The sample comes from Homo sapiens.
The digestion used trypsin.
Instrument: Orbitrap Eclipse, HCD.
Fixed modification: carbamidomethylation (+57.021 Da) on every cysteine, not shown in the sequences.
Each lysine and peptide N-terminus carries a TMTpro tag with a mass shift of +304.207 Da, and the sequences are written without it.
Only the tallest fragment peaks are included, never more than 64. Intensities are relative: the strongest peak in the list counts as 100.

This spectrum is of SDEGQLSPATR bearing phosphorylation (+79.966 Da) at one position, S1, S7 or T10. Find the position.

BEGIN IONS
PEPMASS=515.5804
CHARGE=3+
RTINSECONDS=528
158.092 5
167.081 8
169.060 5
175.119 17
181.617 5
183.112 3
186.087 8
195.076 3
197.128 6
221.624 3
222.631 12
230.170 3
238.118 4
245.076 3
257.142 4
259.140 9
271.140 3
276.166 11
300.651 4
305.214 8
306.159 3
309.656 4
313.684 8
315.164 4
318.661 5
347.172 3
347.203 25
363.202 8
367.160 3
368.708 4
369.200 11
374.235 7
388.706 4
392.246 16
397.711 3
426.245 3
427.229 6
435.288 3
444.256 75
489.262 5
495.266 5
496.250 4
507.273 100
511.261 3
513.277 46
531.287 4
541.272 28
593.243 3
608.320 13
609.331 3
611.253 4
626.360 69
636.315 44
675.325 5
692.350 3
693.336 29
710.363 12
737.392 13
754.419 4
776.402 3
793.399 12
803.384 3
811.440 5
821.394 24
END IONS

Site = S7; peptide = SDEGQLS(+79.97)PATR. A modification at S7 accounts for y4²⁺ at 222.631, y3 at 347.203 and y4 at 444.256, whereas one at T10 does not. On the basis of b2 at 507.273, b3 at 636.315 and b4 at 693.336, the site that fits is S7, not S1.

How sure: very strong
Explained peaks:
175.119: y1 +R
276.166: y2 +T
347.203: y3 +A
444.256: y4 +P
222.631: y4²⁺
611.253: y5 +S(+79.97)
392.246: b1 +S
507.273: b2 +D
636.315: b3 +E
693.336: b4 +G
821.394: b5 +Q
158.092: y1-NH3
259.140: y2-NH3
426.245: y4-H2O
427.229: y4-NH3
513.277: y5-H3PO4
593.243: y5-H2O
257.142: y5-H3PO4²⁺
626.360: y6-H3PO4
313.684: y6-H3PO4²⁺
754.419: y7-H3PO4
811.440: y8-H3PO4
489.262: b2-H2O
675.325: b4-H2O
803.384: b5-H2O
608.320: a3
793.399: a5
186.087: internal GQ
245.076: internal DE
305.214: whole tag